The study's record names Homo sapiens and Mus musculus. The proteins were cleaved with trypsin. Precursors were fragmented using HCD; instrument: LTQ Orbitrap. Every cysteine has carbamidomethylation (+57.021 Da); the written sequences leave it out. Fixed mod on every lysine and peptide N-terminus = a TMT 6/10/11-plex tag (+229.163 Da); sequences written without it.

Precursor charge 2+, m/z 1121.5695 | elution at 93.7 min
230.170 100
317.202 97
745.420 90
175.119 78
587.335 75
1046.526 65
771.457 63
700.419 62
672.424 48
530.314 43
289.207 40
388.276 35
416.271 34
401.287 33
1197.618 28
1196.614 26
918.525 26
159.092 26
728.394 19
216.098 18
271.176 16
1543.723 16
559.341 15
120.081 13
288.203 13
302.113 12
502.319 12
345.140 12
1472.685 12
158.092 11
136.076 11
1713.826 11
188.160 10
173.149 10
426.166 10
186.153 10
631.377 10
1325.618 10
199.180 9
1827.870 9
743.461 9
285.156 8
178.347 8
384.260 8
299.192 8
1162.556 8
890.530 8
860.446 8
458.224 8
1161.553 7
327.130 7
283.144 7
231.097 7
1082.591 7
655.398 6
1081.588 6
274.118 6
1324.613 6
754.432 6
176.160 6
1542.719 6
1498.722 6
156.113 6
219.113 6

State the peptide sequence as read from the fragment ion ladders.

Precursor: m/z 1121.5695; charge: 2+; neutral mass: 2241.124 Da.

The y-ion series, read from the C-terminus, with a start of 19.018 (water plus a proton):
y1 175.119: +156.101 = R
y2 288.203: +113.084 = L/I
y3 401.287: +113.084 = L/I
y5 631.377: +230.090 = a gap that may be E + T, or M + V (this step gives no order)
y6 745.420: +114.043 = N
y7 860.446: +115.026 = D
y8 1046.526: +186.080 = W
y9 1161.553: +115.027 = D
y10 1324.613: +163.060 = Y
y12 1542.719: +218.106 = a gap that may be A + F (this step gives no order)
Subtract the last y ion from the whole peptide (MH+): 699.41 = a gap, left open

b-ion ladder, read starting at the N-terminus, from a single proton (1.007):
b1 317.202: +316.195 = S with the terminal +229.16
b2 416.271: +99.069 = V
b3 530.314: +114.043 = N
b4 587.335: +57.021 = G
b5 700.419: +113.084 = L/I
b6 771.457: +71.038 = A
b7 918.525: +147.068 = F
b8 1081.588: +163.063 = Y
b9 1196.614: +115.026 = D

What the steps support is SVNGLAFYDWDN<230.090>LLR; they leave the rest open. Mass does not tell L from I, so L stands for either.

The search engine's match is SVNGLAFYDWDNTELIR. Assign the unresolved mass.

- TE: calculated 230.090, observed 230.090
The whole peptide comes to 2241.127 Da, against 2241.124 measured.

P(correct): 0.99
What each peak is: 175.119 = y1 +R | 288.203 = y2 +I | 401.287 = y3 +L | 631.377 = y5 +TE | 745.420 = y6 +N | 860.446 = y7 +D | 1046.526 = y8 +W | 1161.553 = y9 +D | 1324.613 = y10 +Y | 1542.719 = y12 +AF | 317.202 = b1 +S | 416.271 = b2 +V | 530.314 = b3 +N | 587.335 = b4 +G | 700.419 = b5 +L | 771.457 = b6 +A | 918.525 = b7 +F | 1081.588 = b8 +Y | 1196.614 = b9 +D | 158.092 = y1-NH3 | 271.176 = y2-NH3 | 384.260 = y3-NH3 | 728.394 = y6-NH3 | 754.432 = b6-NH3 | 289.207 = a1 | 388.276 = a2 | 502.319 = a3 | 559.341 = a4 | 672.424 = a5 | 743.461 = a6 | 890.530 = a7 | 216.098 = int NT | 219.113 = int AF | 231.097 = int TE | 274.118 = int DW-CO | 285.156 = int NGL | 302.113 = int DW | 327.130 = int NTE-H2O | 345.140 = int NTE | 426.166 = int FYD | 458.224 = int NTEL | 120.081 = Imm-F | 136.076 = Imm-Y | 159.092 = Imm-W | 230.170 = whole tag | 1082.591 = b8 M+1 | 1162.556 = y9 M+1 | 1197.618 = b9 M+1 | 1325.618 = y10 M+1